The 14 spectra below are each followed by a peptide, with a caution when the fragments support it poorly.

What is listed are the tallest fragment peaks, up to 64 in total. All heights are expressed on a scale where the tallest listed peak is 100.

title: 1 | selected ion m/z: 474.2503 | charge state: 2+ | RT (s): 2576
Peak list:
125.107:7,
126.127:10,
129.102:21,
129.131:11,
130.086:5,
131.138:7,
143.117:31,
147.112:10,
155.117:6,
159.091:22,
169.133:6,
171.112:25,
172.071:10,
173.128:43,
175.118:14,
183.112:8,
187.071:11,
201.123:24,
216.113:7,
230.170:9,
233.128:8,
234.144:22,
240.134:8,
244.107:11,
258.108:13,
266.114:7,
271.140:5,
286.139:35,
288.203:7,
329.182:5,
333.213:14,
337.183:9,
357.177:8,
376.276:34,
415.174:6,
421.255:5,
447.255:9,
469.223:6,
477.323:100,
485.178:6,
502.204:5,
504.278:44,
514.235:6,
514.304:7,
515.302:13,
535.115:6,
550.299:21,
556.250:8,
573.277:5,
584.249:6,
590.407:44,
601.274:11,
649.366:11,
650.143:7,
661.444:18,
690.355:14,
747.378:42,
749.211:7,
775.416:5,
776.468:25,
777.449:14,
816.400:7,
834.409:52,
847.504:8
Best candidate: LSGWGNVSK
Chance of being right: 99%
Competing matches: none
Interpreted peaks: 834.409 (y8) | 504.278 (y5) | 173.128 (a2) | 747.378 (y7) | 201.123 (b2) | 159.091 (imm W) | 234.144 (y2) | 129.102 (y1-H2O) | 333.213 (y3) | 690.355 (y6) | 147.112 (y1) | 447.255 (y4) | 183.112 (b2-H2O) | 240.134 (b3-H2O) | 816.400 (y8-H2O) | 415.174 (int. GWGN) | 271.140 (int. GNV) | 130.086 (y1-NH3)

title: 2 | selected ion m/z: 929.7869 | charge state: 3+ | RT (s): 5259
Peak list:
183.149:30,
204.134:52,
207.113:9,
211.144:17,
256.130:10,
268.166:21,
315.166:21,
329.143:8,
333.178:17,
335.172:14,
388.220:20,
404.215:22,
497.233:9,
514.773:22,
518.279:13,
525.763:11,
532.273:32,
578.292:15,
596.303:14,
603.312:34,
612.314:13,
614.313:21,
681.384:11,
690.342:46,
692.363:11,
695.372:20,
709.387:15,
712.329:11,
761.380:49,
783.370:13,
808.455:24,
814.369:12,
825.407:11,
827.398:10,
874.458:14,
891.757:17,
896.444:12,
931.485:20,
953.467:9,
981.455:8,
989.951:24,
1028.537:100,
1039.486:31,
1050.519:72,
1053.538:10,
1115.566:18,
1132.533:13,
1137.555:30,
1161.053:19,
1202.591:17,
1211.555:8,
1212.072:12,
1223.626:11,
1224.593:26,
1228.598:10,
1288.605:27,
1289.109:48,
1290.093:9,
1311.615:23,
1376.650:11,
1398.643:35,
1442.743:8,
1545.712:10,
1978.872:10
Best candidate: QSVSPPYKEPSAYQSSTRSPSPYSR via the M+1 peak
Chance of being right: 25%
Competing matches: other (75%)
Interpreted peaks: 1050.519 (y9) | 1137.555 (y10) | 1224.593 (y11) | 315.166 (b3) | 931.485 (y8-H2O) | 578.292 (b6-H2O) | 596.303 (b6) | 825.407 (b15 2+) | 525.763 (y9 2+) | 1545.712 (b14-NH3)

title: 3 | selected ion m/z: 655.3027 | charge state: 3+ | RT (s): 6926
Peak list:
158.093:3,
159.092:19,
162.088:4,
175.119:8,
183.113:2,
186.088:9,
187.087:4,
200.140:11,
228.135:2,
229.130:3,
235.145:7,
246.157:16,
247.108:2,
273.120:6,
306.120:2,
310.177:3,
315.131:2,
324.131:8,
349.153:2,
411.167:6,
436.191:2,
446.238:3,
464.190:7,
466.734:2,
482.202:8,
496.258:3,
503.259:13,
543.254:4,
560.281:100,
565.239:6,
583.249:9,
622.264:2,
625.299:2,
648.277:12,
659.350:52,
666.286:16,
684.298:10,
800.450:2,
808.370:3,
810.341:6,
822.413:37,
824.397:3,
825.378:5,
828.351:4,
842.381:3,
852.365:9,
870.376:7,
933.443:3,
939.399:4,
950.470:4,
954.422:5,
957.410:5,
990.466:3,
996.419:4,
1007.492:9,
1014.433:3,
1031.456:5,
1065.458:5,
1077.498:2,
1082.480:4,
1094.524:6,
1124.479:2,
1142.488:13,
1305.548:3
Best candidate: N[+0.9840]AHSATTWSGQYVGGAEAR
Chance of being right: 98%
Competing matches: none
Interpreted peaks: 560.281 (y6) | 659.350 (y7) | 822.413 (y8) | 159.092 (imm W) | 246.157 (y2) | 666.286 (b7-H2O) | 503.259 (y5) | 1142.488 (b11) | 684.298 (b7) | 583.249 (b6) | 186.088 (int. GQ) | 852.365 (b8-H2O) | 1007.492 (y10) | 324.131 (b3) | 175.119 (y1) | 482.202 (b5) | 464.190 (b5-H2O) | 870.376 (b8) | 411.167 (b4) | 565.239 (b6-H2O) | 1094.524 (y11) | 273.120 (int. SGQ) | 957.410 (b9) | 543.254 (y6-NH3) | 939.399 (b9-H2O) | 950.470 (y9) | 996.419 (b10-H2O) | 1014.433 (b10) | 933.443 (y9-NH3) | 990.466 (y10-NH3) | 842.381 (a8) | 1305.548 (b12) | 229.130 (y2-NH3) | 446.238 (y4) | 158.093 (y1-NH3) | 466.734 (y9-H2O 2+) | 315.131 (int. GGAE) | 1077.498 (y11-NH3) | 1124.479 (b11-H2O) | 306.120 (b3-H2O) | 349.153 (int. GQY)

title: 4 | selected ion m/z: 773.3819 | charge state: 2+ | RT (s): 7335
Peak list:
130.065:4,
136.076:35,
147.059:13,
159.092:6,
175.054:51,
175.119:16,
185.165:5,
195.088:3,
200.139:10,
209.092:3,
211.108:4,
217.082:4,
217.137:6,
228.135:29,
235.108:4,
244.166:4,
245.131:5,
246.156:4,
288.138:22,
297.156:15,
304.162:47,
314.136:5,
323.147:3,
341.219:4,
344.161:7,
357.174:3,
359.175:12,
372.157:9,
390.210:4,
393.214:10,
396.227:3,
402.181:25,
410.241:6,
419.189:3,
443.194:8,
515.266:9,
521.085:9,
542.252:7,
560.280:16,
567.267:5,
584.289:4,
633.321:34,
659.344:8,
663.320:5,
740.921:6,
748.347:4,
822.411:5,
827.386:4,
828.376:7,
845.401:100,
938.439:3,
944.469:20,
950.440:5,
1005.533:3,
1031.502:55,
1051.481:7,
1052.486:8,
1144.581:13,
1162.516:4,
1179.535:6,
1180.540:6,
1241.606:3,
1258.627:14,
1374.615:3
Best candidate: [+43.0058]-MINLSVPDTIDER
Chance of being right: 90%
Competing matches: none
Interpreted peaks: 845.401 (y7) | 1031.502 (y9) | 175.054 (b1) | 304.162 (y2) | 633.321 (y5) | 228.135 (int. IN) | 402.181 (b3) | 288.138 (b2) | 944.469 (y8) | 175.119 (y1) | 1258.627 (y11) | 147.059 (a1) | 1144.581 (y10) | 200.139 (int. IN-CO) | 515.266 (b4) | 828.376 (y7-NH3) | 314.136 (int. PDT) | 584.289 (b5-H2O) | 341.219 (int. INL) | 827.386 (y7-H2O) | 217.082 (int. DT) | 748.347 (y6) | 419.189 (y3) | 1241.606 (y11-NH3)

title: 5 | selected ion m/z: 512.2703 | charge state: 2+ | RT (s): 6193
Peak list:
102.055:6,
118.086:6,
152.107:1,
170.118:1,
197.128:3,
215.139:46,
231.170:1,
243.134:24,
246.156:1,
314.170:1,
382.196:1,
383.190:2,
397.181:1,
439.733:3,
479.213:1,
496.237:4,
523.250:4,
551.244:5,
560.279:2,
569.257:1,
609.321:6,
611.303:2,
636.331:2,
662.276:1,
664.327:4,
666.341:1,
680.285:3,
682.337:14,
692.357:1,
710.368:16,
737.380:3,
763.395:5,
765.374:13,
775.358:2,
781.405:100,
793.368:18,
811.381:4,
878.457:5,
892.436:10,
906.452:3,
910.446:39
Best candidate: LEATINELV, carrying a sodium ion in place of a proton (+21.982 Da) at an undetermined site
Chance of being right: 90%
Competing matches: none
Interpreted peaks: 781.405 (y7) | 215.139 (a2) | 910.446 (y8) | 243.134 (b2) | 793.368 (b7) | 710.368 (y6) | 765.374 (a7) | 892.436 (y8-H2O) | 609.321 (y5) | 118.086 (y1) | 102.055 (imm E) | 763.395 (y7-H2O) | 878.457 (a8) | 496.237 (y4) | 906.452 (b8) | 775.358 (b7-H2O) | 314.170 (b3) | 231.170 (y2) | 382.196 (y3) | 692.357 (y6-H2O) | 479.213 (y4-NH3)

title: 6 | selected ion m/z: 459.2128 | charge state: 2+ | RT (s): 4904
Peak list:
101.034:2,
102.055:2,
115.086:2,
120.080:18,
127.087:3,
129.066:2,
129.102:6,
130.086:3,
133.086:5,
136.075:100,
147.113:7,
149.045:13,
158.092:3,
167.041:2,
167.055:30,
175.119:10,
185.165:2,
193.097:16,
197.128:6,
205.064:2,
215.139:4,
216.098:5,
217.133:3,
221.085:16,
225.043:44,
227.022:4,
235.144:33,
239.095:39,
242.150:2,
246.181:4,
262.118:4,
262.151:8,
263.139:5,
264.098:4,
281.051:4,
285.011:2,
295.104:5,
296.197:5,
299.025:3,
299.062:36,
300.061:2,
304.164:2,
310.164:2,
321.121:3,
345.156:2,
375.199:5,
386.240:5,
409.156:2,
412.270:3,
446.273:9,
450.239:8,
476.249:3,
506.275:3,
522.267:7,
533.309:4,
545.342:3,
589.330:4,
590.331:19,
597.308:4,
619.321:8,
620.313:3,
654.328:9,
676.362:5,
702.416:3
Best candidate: [+43.0058]-GYGFGM[+15.9949]VK
Chance of being right: 75%
Competing matches: other (25%)
Interpreted peaks: 136.075 (imm Y) | 590.331 (y6-CH4SO) | 120.080 (imm F) | 654.328 (y6) | 450.239 (y4) | 147.113 (y1) | 129.102 (y1-H2O) | 386.240 (y4-CH4SO) | 533.309 (y5-CH4SO) | 246.181 (y2) | 597.308 (y5) | 264.098 (b2) | 262.118 (int. GFG) | 130.086 (y1-NH3) | 321.121 (b3) | 409.156 (int. GFGM[+15.9949]) | 101.034 (b1)

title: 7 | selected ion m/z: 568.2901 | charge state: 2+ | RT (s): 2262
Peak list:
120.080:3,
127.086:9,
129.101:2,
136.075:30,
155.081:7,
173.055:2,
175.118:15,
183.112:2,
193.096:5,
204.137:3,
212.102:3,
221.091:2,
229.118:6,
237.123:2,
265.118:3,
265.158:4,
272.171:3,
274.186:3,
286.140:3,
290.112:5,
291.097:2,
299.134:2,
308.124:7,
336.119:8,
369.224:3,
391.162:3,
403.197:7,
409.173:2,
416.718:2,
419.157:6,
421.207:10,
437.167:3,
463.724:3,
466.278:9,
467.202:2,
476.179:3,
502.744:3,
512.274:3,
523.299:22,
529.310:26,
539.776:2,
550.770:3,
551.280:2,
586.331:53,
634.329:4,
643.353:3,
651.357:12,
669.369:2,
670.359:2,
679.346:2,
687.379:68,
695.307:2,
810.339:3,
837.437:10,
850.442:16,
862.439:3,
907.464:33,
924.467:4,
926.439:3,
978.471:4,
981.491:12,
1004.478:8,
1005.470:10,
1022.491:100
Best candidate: IN[+0.9840]GYTGPGTVR
Chance of being right: 99%
Competing matches: none
Interpreted peaks: 1022.491 (y10) | 687.379 (y7) | 586.331 (y6) | 907.464 (y9) | 136.075 (imm Y) | 529.310 (y5) | 850.442 (y8) | 175.118 (y1) | 1005.470 (y10-NH3) | 127.086 (int. GP-CO) | 1004.478 (y10-H2O) | 336.119 (int. N[+0.9840]GY) | 155.081 (int. GP) | 229.118 (b2) | 193.096 (int. GY-CO) | 265.158 (y5 2+) | 274.186 (y2) | 437.167 (int. N[+0.9840]GYT) | 502.744 (y10-H2O 2+) | 212.102 (int. GPG) | 286.140 (b3) | 265.118 (int. YT) | 669.369 (y7-H2O) | 173.055 (int. N[+0.9840]G) | 416.718 (y8-H2O 2+) | 237.123 (int. YT-CO) | 221.091 (int. GY)

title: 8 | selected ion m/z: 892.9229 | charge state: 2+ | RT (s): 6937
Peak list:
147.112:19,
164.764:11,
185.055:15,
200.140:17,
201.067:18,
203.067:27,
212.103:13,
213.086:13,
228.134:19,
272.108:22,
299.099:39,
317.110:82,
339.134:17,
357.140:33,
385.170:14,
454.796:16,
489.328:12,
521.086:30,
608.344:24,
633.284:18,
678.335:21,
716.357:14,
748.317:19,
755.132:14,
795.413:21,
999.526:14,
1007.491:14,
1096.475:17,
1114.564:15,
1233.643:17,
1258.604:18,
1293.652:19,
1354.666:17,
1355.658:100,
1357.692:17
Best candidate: DSNIPGSDYIN[+0.9840]ANYIK
Chance of being right: 85%
Competing matches: other (15%)
Interpreted peaks: 1355.658 (y12) | 317.110 (b3) | 299.099 (b3-H2O) | 357.140 (int. PGSD) | 203.067 (b2) | 608.344 (y5) | 678.335 (y12 2+) | 228.134 (int. NI) | 147.112 (y1) | 1258.604 (y11) | 200.140 (int. NI-CO) | 1114.564 (y9) | 185.055 (b2-H2O) | 999.526 (y8)

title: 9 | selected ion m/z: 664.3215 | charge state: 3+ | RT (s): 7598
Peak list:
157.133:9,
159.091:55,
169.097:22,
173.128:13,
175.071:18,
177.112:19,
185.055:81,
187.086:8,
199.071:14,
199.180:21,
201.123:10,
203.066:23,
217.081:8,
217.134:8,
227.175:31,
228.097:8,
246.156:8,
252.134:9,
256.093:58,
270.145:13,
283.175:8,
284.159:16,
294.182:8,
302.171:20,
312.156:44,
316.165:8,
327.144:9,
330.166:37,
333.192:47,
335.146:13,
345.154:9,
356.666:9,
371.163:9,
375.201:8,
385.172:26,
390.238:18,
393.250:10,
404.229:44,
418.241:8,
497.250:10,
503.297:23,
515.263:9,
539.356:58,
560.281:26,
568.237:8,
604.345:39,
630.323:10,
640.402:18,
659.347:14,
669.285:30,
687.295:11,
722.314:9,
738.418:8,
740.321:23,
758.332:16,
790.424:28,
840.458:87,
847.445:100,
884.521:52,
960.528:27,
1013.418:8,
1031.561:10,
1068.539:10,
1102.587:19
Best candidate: DSAPATDGSGTALGWTVAWK
Chance of being right: 99%
Competing matches: none
Interpreted peaks: 847.445 (y7) | 185.055 (b2-H2O) | 256.093 (b3-H2O) | 159.091 (imm W) | 333.192 (y2) | 404.229 (y3) | 604.345 (y5) | 790.424 (y6) | 960.528 (y8) | 385.172 (int. PATD) | 203.066 (b2) | 503.297 (y4) | 169.097 (int. AP) | 175.071 (a2) | 199.071 (int. TD-H2O) | 173.128 (int. TV-CO) | 270.145 (int. PAT) | 630.323 (y12-NH3 2+) | 1031.561 (y9) | 201.123 (int. TV) | 327.144 (int. GWT-H2O) | 252.134 (int. PAT-H2O) | 345.154 (int. GWT) | 1013.418 (b12-H2O) | 316.165 (y2-NH3) | 217.081 (int. TD)

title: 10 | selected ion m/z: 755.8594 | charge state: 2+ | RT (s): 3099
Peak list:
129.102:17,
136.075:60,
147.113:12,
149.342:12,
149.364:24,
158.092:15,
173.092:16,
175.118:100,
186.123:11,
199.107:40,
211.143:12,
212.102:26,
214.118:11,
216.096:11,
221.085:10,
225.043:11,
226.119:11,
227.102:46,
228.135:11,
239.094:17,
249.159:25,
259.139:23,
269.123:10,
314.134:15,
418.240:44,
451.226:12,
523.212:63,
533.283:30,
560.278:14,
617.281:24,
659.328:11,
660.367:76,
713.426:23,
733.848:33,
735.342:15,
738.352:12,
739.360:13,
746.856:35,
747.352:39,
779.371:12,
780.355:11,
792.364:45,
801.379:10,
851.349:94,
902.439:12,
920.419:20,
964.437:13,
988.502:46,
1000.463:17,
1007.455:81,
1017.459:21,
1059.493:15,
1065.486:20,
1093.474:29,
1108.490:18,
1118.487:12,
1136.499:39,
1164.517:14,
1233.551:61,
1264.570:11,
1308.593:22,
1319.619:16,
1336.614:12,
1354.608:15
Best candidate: AGTGVDNVDLEAATR and a sodium ion in place of a proton (+21.982 Da), position not fixed by the fragments
Chance of being right: 40%
Competing matches: other (60%)
Interpreted peaks: 175.118 (y1) | 851.349 (b9) | 660.367 (y6) | 523.212 (b6) | 988.502 (y9) | 418.240 (y4) | 747.352 (parent-NH3 2+) | 746.856 (parent-H2O 2+) | 1093.474 (b11) | 212.102 (b3-H2O) | 259.139 (y2-NH3) | 1065.486 (a11) | 1108.490 (y10-NH3) | 173.092 (int. AT) | 158.092 (y1-NH3) | 1164.517 (b12) | 964.437 (b10) | 1336.614 (b14) | 1264.570 (y12-NH3) | 186.123 (int. NV-CO) | 216.096 (int. GTG) | 214.118 (int. NV) | 269.123 (b4-H2O)

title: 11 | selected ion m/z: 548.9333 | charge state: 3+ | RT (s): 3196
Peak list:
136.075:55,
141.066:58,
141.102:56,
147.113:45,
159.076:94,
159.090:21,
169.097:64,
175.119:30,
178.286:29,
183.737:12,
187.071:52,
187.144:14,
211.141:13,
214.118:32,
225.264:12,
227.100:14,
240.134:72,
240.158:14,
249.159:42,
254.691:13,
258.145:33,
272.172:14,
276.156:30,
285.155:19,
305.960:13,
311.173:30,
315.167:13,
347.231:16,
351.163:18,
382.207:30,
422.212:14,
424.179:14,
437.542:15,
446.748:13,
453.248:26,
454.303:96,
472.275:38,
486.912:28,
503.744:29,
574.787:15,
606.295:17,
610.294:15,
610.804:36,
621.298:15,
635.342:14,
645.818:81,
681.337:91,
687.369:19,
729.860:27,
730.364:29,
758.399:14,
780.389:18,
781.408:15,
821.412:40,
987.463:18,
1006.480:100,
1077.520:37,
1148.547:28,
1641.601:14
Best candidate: GEPAAAAAPEAGASPVEK and a sodium ion in place of a proton (+21.982 Da), position not fixed by the fragments
Chance of being right: 90%
Competing matches: none
Interpreted peaks: 1006.480 (y10) | 159.076 (a2) | 681.337 (y15 2+) | 645.818 (y14 2+) | 240.134 (int. PAA) | 169.097 (int. PA) | 141.102 (int. PA-CO) | 187.071 (b2) | 147.113 (y1) | 472.275 (y4) | 1077.520 (y11) | 258.145 (y2-H2O) | 214.118 (int. AAA) | 276.156 (y2) | 311.173 (int. PAAA) | 382.207 (int. PAAAA) | 503.744 (y10 2+) | 730.364 (y16 2+ isotope) | 486.912 (y16 3+) | 1148.547 (y12) | 729.860 (y16 2+) | 453.248 (int. PAAAAA) | 285.155 (int. AAAA) | 687.369 (y7) | 610.294 (y13 2+) | 574.787 (y12 2+) | 621.298 (b8-H2O) | 758.399 (y8) | 227.100 (int. EP)

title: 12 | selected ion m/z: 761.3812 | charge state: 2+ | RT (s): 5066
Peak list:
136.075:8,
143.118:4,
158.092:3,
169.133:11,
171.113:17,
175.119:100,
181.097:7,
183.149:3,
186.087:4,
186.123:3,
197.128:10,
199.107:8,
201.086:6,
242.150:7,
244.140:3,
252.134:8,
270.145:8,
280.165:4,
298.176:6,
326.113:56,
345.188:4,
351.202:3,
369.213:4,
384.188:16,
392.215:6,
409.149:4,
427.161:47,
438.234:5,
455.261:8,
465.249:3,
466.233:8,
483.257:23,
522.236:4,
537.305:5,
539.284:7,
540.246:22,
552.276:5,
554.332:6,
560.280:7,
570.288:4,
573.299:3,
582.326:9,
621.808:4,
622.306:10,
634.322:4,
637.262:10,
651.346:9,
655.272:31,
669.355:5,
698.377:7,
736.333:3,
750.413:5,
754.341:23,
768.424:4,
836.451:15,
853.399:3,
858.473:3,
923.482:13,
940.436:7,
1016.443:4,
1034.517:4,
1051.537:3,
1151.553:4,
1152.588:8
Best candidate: VPTANVSVVDLTC[+47.9847]R
Chance of being right: 90%
Competing matches: none
Interpreted peaks: 175.119 (y1) | 326.113 (y2) | 427.161 (y3) | 655.272 (y5) | 483.257 (b5) | 754.341 (y6) | 540.246 (y4) | 171.113 (int. PT-CO) | 384.188 (int. PTAN) | 169.133 (a2) | 197.128 (b2) | 637.262 (y5-H2O) | 582.326 (b6) | 651.346 (b7-H2O) | 252.134 (int. PTA-H2O) | 466.233 (b5-NH3) | 199.107 (int. PT) | 455.261 (a5) | 270.145 (int. PTA) | 181.097 (int. PT-H2O) | 940.436 (y8) | 554.332 (a6) | 298.176 (b3) | 669.355 (b7) | 750.413 (b8-H2O) | 280.165 (b3-H2O) | 522.236 (y4-H2O) | 369.213 (b4) | 186.087 (int. AN) | 409.149 (y3-H2O) | 768.424 (b8) | 570.288 (int. PTANVS) | 465.249 (b5-H2O) | 158.092 (y1-NH3) | 736.333 (y6-H2O) | 351.202 (b4-H2O)

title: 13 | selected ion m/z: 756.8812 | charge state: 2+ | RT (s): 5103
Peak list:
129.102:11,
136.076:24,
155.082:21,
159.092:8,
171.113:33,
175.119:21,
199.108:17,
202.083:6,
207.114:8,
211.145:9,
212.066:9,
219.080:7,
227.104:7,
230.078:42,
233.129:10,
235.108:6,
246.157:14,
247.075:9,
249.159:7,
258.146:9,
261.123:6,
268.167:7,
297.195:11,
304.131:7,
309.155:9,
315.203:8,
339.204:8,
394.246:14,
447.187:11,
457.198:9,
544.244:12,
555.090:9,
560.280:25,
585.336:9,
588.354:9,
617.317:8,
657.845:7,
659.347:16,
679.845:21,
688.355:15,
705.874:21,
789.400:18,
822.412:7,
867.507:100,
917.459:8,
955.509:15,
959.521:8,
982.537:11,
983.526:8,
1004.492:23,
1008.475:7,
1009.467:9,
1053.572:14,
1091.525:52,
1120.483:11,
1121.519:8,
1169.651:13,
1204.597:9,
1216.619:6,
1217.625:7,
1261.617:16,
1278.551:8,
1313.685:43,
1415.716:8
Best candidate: PGPGLSSQTAGAAGWR
Chance of being right: 99%
Competing matches: none
Interpreted peaks: 1091.525 (y11) | 1004.492 (y10) | 155.082 (b2) | 175.119 (y1) | 679.845 (y14 2+) | 789.400 (y8) | 688.355 (y7) | 309.155 (b4) | 258.146 (int. GLS) | 1204.597 (y12) | 1415.716 (y15) | 617.317 (y6) | 917.459 (y9) | 159.092 (imm W) | 268.167 (int. PGL)

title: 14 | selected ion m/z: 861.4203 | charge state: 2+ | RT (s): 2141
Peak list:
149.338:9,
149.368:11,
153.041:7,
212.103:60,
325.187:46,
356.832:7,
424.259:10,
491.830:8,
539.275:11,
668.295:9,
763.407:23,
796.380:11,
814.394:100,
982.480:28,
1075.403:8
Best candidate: [+57.0215]-PGLVDSNPAPPESQEK
Chance of being right: 40%
Competing matches: other (60%)
Interpreted peaks: 814.394 (y7) | 212.103 (b2) | 325.187 (b3) | 982.480 (y9) | 539.275 (b5) | 796.380 (y7-H2O) | 424.259 (b4)

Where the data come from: The origin of the sample is Homo sapiens. Recorded for this sample: strain: OSU-CLL; material: cells; treatment: alkyne-tagged analog 19; time: 2 h; extract: click-chemistry biotin azide streptavidin pull-down, tryptic digest. Proteins were cut into peptides with trypsin. Note that the data were acquired on Orbitrap Fusion Lumos with HCD fragmentation.